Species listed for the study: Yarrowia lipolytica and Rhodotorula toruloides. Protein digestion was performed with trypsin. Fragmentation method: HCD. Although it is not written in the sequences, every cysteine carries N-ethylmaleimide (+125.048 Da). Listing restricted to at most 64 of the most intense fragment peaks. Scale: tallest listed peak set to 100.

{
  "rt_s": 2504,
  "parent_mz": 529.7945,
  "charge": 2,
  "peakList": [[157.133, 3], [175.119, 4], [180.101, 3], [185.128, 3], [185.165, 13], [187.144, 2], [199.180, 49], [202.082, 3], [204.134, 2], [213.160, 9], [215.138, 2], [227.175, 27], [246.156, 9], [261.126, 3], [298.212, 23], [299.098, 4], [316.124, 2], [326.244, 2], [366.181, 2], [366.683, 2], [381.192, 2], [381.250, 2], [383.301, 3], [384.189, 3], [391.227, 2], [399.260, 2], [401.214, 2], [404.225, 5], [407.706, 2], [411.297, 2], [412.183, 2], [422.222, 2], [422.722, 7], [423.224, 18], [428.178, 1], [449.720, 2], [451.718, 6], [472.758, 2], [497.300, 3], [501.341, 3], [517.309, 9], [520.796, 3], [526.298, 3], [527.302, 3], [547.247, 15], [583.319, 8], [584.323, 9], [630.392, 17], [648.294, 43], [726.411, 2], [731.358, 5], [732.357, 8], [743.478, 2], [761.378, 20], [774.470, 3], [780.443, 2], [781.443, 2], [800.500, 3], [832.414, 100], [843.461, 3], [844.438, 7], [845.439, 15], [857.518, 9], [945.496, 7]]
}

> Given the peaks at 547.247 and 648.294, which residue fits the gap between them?
The residue mass of threonine (T) is 101.048, which matches the gap of 101.047.

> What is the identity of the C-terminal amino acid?
Arginine (R).

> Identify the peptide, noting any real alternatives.
IIAITGEDAR
Est. probability: 0.99

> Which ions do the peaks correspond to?
175.119 -> y(1); 246.156 -> y(2); 547.247 -> y(5); 648.294 -> y(6); 761.378 -> y(7); 381.192 -> y(7)++; 832.414 -> y(8); 945.496 -> y(9); 227.175 -> b(2); 298.212 -> b(3); 411.297 -> b(4); 407.706 -> y(8)-H2O++; 199.180 -> a(2); 383.301 -> a(4); 157.133 -> internal-IA-CO; 185.128 -> internal-IA; 187.144 -> internal-IT-CO; 215.138 -> internal-IT; 399.260 -> internal-IAIT